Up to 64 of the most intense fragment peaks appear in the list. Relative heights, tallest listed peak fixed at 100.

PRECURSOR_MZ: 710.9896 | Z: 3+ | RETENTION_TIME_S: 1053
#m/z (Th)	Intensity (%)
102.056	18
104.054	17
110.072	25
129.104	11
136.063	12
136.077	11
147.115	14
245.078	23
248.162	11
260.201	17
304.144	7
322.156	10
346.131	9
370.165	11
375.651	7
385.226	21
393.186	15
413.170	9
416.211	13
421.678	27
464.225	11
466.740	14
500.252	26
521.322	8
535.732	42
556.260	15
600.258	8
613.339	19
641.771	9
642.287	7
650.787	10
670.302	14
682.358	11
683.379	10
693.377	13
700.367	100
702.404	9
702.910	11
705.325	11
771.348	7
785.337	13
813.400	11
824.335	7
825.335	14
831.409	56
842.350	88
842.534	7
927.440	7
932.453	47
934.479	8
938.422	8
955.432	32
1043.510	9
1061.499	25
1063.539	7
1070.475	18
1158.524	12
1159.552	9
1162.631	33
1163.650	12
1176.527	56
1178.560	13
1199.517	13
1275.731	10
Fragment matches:
mz,ion
147.12,y(1) +K
248.16,y(2) +T
385.23,y(3) +H
500.25,y(4) +D
613.34,y(5) +I
700.37,y(6) +S
831.41,y(7) +M
416.21,y(7)++
932.45,y(8) +T
466.74,y(8)++
1061.50,y(9) +E
1176.53,y(10) +D
322.16,b(3) +PSH
393.19,b(4) +A
556.26,b(5) +Y
670.30,b(6) +N
785.34,b(7) +D
842.35,b(8) +G
421.68,b(8)++
955.43,b(9) +I
1070.48,b(10) +D
535.73,b(10)++
1199.52,b(11) +E
600.26,b(11)++
650.79,b(12)++ +T
129.10,y(1)-H2O
682.36,y(6)-H2O
813.40,y(7)-H2O
1043.51,y(9)-H2O
1158.52,y(10)-H2O
304.14,b(3)-H2O
824.34,b(8)-H2O
825.34,b(8)-NH3
413.17,b(8)-NH3++
938.42,b(9)-NH3
641.77,b(12)-H2O++
927.44,a(9)
705.33,prec-NH3+++
245.08,int. DE
102.06,imm(E)
104.05,imm(M)
110.07,imm(H)
136.08,imm(Y)
ID: PSHAYNDGIDETMSIDHTK, probability 0.99
PTMs: none | Calculated mass: 2129.9324 Da | Bond coverage: 16 of 18 | Source protein: NAD-dependent epimerase (C3Y92_03590, A0A4P6HGZ1) | Protein positions: 159-177 | Termini: one end was not made by the enzyme | Order taken from the database: P1-H3

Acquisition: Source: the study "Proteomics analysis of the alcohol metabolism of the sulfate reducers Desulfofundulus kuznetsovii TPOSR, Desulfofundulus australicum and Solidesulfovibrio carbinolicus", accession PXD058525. enzyme=trypsin. Instrument: Orbitrap Exploris 480 (fragmentation by HCD).